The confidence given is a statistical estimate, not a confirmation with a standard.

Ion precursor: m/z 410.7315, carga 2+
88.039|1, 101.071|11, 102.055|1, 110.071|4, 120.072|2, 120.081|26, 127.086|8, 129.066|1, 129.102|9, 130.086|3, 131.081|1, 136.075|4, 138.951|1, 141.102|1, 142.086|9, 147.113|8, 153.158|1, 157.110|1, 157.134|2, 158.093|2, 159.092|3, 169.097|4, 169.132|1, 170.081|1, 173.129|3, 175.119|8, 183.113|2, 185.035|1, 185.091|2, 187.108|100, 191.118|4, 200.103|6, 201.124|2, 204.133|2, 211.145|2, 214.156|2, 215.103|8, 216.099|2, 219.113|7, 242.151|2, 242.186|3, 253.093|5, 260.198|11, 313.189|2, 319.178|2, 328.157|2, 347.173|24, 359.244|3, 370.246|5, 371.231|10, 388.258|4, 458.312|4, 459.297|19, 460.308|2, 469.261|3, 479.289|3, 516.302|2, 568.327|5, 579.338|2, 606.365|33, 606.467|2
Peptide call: DVFAQLK
P(correct): 0.99
Modifications: none; Chemical formula: C38H61N9O11; Theoretical neutral mass: 819.4491 Da; Share of listed intensity explained: 73%; Bond coverage: 5 of 6; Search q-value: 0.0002; Organism: Saccharomyces cerevisiae; Residues the ladder does not order: D1-V2
Fragment assignments: a1 = 88.039; imm. Q = 101.071; imm. F = 120.081; y1-H2O = 129.102; y1-NH3 = 130.086; y1 = 147.113; a2 = 187.108; FA-CO internal = 191.118; AQ internal = 200.103; QL-CO internal = 214.156; b2 = 215.103; FA internal = 219.113; QL internal = 242.151; y2-H2O = 242.186; y2 = 260.198; AQL internal = 313.189; FAQ internal = 347.173; y3-H2O = 370.246; y3-NH3 = 371.231; y3 = 388.258; y4 = 459.297; y5 = 606.365

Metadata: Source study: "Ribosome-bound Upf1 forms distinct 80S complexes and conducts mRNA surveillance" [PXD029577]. The sample was taken from Saccharomyces cerevisiae. Sample details: method: Orbitrap Fusion Lumos, C-terminal FLAG tag dataset. Protein digestion was performed with trypsin.